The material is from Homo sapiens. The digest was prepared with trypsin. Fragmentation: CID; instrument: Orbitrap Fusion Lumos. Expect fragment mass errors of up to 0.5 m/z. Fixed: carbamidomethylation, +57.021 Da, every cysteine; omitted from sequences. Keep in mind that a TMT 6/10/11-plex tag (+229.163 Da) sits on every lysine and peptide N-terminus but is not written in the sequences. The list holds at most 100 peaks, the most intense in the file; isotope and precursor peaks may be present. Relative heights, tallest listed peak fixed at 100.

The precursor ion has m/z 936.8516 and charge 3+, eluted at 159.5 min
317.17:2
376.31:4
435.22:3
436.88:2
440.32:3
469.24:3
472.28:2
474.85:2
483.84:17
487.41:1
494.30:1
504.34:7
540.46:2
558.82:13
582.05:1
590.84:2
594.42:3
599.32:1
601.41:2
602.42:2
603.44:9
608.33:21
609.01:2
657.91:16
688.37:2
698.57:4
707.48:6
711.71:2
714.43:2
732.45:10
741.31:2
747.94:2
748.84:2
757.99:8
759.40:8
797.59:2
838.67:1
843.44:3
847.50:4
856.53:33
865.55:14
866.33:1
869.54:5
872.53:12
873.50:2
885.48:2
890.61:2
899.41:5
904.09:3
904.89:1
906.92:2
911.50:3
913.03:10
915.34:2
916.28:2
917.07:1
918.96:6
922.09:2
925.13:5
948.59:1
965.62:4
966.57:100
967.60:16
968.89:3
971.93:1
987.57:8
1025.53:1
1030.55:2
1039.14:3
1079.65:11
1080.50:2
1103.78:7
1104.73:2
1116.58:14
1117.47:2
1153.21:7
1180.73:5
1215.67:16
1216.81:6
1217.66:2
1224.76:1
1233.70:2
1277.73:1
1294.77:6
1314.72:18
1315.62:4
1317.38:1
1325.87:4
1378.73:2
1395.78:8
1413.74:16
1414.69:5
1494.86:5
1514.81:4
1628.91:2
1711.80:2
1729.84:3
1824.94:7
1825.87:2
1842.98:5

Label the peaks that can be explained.
376.31 [y1] | 504.34 [y2] | 603.44 [y3] | 732.45 [y4] | 869.54 [y5] | 966.57 [y6] | 483.84 [y6^2] | 1079.65 [y7] | 1180.73 [y8] | 590.84 [y8^2] | 1294.77 [y9] | 1395.78 [y10] | 1494.86 [y11] | 747.94 [y11^2] | 797.59 [y12^2] | 911.50 [y14^2] | 1233.70 [y20^2] | 472.28 [b2] | 601.41 [b3] | 688.37 [b4] | 759.40 [b5] | 872.53 [b6] | 987.57 [b7] | 1116.58 [b8] | 558.82 [b8^2] | 1215.67 [b9] | 1314.72 [b10] | 657.91 [b10^2] | 1413.74 [b11] | 707.48 [b11^2] | 1514.81 [b12] | 757.99 [b12^2] | 1628.91 [b13] | 1729.84 [b14] | 865.55 [b14^2] | 1842.98 [b15] | 1039.14 [b17^2] | 1103.78 [b18^2] | 1153.21 [b19^2] | 1378.73 [y10-NH3] | 856.53 [b14-H2O^2] | 913.03 [b15-H2O^2] | 608.33 [y14^3 or b9^2] | 873.50 [b6 M+1] | 967.60 [y6 M+1] | 1080.50 [y7 M+1] | 1117.47 [b8 M+1] | 1216.81 [b9 M+1] | 1315.62 [b10 M+1] | 1414.69 [b11 M+1]

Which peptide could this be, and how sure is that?
IEESAIDEVVVTNTIPHEVQK
Match confidence: very strong, 99%
Alternatives: none close

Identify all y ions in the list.
y1, y2, y3, y4, y5, y6, y7, y8, y9, y10, y11, y12, y14 and y20.